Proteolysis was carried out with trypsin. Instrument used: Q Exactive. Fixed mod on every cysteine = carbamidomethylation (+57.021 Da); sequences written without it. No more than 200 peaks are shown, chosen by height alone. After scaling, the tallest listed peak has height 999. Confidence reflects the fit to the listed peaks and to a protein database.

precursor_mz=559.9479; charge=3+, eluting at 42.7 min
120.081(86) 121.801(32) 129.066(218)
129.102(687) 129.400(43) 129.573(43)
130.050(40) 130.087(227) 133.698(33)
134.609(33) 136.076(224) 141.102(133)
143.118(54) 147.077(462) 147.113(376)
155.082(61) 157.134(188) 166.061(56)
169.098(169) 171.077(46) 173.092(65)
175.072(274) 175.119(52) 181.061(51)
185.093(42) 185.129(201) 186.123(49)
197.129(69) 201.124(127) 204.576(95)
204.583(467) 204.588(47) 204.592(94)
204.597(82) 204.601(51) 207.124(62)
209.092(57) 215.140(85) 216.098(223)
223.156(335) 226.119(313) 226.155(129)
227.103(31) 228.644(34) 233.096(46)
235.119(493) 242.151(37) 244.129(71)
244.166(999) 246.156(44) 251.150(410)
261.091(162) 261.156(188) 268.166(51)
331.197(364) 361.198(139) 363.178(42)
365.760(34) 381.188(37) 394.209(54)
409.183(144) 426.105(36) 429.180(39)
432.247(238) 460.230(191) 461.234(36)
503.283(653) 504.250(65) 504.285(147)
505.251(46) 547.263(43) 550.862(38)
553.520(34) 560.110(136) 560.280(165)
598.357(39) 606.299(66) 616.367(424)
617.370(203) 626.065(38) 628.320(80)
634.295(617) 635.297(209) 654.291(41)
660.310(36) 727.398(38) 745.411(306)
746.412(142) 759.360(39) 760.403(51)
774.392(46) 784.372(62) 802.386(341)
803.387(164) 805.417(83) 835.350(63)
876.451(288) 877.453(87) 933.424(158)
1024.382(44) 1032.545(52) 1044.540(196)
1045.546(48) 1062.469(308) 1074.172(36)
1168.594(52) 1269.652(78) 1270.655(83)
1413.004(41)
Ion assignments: 147.113 is y1 +K, 244.166 is y2 +P, 331.197 is y3 +S, 432.247 is y4 +T, 503.283 is y5 +A, 616.367 is y6 +I, 745.411 is y7 +E, 876.451 is y8 +M, 1044.540 is y10 +PA, 1269.652 is y12 +PQ, 175.072 is b2 +SS, 409.183 is b4 +PH, 634.295 is b6 +PQ, 802.386 is b8 +PA, 933.424 is b9 +M, 1062.469 is b10 +E, 129.102 is y1-H2O, 130.087 is y1-NH3, 226.155 is y2-H2O, 598.357 is y6-H2O, 727.398 is y7-H2O, 784.372 is b8-H2O, 147.077 is a2, 244.129 is a3, 381.188 is a4, 606.299 is a6, 774.392 is a8, 141.102 is PA-CO internal, 155.082 is AT-H2O internal, 157.134 is IA-CO internal, 169.098 is PA internal, 173.092 is AT internal, 185.093 is SP internal, 185.129 is IA internal, 207.124 is PH-CO internal, 226.119 is PQ internal, 233.096 is ME-CO internal, 235.119 is PH internal, 261.091 is ME internal, 363.178 is HPQ internal, 394.209 is PQPA internal, 429.180 is PAME internal, 460.230 is PHPQ internal, 628.320 is PHPQPA internal, 654.291 is PQPAME internal, 461.234 is PHPQ internal M+1, 504.285 is y5 M+1, 617.370 is y6 M+1, 635.297 is b6 M+1, 746.412 is y7 M+1, 803.387 is b8 M+1, 877.453 is y8 M+1, 1045.546 is y10 M+1, 1270.655 is y12 M+1
Suggested sequence: SSPHPQPAMEIATSPK
Probability: 99%
Other contenders: none found
Formula: C72H116N20O24S
Bonds covered: 11 of 15
Measured neutral mass: 1676.822 Da
Residues the ladder does not order: P3-H4, P5-Q6, P7-A8